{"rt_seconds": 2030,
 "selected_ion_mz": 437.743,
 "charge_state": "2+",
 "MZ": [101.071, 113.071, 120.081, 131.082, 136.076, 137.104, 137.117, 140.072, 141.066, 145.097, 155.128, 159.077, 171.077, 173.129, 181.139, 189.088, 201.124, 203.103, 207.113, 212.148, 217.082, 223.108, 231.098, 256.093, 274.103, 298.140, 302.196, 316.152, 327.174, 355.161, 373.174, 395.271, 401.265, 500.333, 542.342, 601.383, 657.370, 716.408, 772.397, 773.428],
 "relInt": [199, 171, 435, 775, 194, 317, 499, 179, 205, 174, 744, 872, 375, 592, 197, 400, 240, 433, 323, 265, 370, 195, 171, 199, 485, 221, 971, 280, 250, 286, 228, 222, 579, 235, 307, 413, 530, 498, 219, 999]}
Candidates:
1. TGDTVVFK(+8) (99%)
Modified residues: a heavy SILAC label on K8 | Molecular formula: C33[13C]6H63N7[15N]2O13 | Calculated mass: 873.4687 Da | Matched intensity: 67% | Cleavages seen: 7 of 7 | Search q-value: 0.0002 | Source protein: Malonate--CoA ligase ACSF3, mitochondrial (ACSF3, Q4G176) | Residues: 455-462 | Taxon: Homo sapiens | Precursor neutral mass: 873.471 Da | Order taken from the database: none
Peak annotations:
immonium F: 120.081
a(2): 131.082
y(1)-H2O: 137.117
b(2)-H2O: 141.066
y(1): 155.128
b(2): 159.077
int TV-CO: 173.129
int DT-CO: 189.088
int TV: 201.124
int DT: 217.082
b(3)-H2O: 256.093
b(3): 274.103
int DTV-H2O: 298.140
y(2): 302.196
int DTV: 316.152
int GDTV: 373.174
y(3): 401.265
y(4): 500.333
y(5): 601.383
y(6): 716.408
y(7): 773.428

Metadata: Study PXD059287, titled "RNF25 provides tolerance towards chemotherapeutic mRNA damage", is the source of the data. Origin (species): Homo sapiens. SILAC HAP1 lysates (RIPA, 500 mM NaCl, sonication) pooled 1:1:1, acetone precipitated, trypsin digested; diGly antibody or TiO2 enrichment, SCX fractionation, StageTips; nanoLC C18 55 cm, DDA top15 HCD on Orbitrap. Conditions of this sample: strain: HAP1; material: cells; dose: 5 µM; time: 4 hours; extract: diGly (ubiquitin remnant) peptide enrichment. The protease used was trypsin. Instrument: Q Exactive Plus (fragmentation by HCD).